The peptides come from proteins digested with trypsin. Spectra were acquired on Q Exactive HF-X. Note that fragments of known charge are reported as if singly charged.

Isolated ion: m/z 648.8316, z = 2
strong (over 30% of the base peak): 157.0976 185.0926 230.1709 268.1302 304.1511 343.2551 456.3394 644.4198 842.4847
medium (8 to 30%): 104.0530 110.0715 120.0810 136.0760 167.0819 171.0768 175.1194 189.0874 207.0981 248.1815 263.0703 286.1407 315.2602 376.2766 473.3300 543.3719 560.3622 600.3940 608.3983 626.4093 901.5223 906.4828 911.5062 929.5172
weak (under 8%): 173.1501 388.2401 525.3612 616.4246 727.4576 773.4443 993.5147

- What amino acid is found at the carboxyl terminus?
  The residue is threonine (T).

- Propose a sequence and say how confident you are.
  (tmt)-ILSTM(ox)DSPST [0.99]

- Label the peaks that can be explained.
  {"y2+": 207.0981, "y3+": 304.1511, "b1+": 343.2551, "b2+": 456.3394, "b3+": 543.3719, "b4+": 644.4198, "b6+": 906.4828, "b7+": 993.5147, "y2-H2O+": 189.0874, "y3-H2O+": 286.1407, "b3-H2O+": 525.3612, "b4-H2O+": 626.4093, "b5-CH4SO+": 727.4576, "b5-H2O+": 773.4443, "b6-CH4SO+": 842.4847, "b7-CH4SO+": 929.5172, "a1+": 315.2602, "a4+": 616.4246, "internal SP-CO": 157.0976, "internal SP-H2O": 167.0819, "internal SP": 185.0926, "internal M(ox)D": 263.0703, "Imm-M": 104.0530, "intact tag": 230.1709}

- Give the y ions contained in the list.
  y2 and y3.